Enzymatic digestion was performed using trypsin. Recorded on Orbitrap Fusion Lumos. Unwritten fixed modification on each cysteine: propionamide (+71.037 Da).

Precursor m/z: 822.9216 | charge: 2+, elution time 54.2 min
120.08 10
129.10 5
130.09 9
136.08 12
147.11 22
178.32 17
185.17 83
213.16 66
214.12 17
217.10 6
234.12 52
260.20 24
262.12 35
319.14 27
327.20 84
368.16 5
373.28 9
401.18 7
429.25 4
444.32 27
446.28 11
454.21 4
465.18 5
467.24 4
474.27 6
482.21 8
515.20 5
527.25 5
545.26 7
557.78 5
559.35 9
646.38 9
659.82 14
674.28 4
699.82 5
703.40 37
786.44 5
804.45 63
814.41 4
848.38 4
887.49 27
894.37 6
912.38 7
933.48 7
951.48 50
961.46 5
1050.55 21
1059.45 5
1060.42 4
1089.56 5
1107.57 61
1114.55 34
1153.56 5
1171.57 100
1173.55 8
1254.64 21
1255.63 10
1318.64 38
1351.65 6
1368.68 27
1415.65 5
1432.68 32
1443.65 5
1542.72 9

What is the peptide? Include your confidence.
IVNFGYM(+15.99)TGSDALIK
Certainty: 0.99

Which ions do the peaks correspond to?
147.11: y1, 260.20: y2, 373.28: y3, 444.32: y4, 559.35: y5, 646.38: y6, 703.40: y7, 804.45: y8, 951.48: y9, 1114.55: y10, 557.78: y10++, 1171.57: y11, 1318.64: y12, 659.82: y12++, 1432.68: y13, 213.16: b2, 327.20: b3, 474.27: b4, 129.10: y1-H2O, 130.09: y1-NH3, 786.44: y8-H2O, 887.49: y9-CH4SO, 933.48: y9-H2O, 467.24: y9-H2O++, 1050.55: y10-CH4SO, 1107.57: y11-CH4SO, 1153.56: y11-H2O, 1254.64: y12-CH4SO, 1368.68: y13-CH4SO, 1415.65: y13-NH3, 185.17: a2, 446.28: a4, 814.41: precursor-NH3++, 214.12: int(VN), 234.12: int(NF-CO), 262.12: int(NF), 319.14: int(NFG), 368.16: int(FGY), 482.21: int(NFGY), 515.20: int(FGYM(+15.99)), 120.08: imm. F, 136.08: imm. Y

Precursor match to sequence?
Calculated m/z 822.9187 implies an error of +3.5 ppm.

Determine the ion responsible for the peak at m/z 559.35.
m/z 559.35, ion y5, the last 5 residues (DALIK), charge 1+.

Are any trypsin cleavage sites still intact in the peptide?
There are none.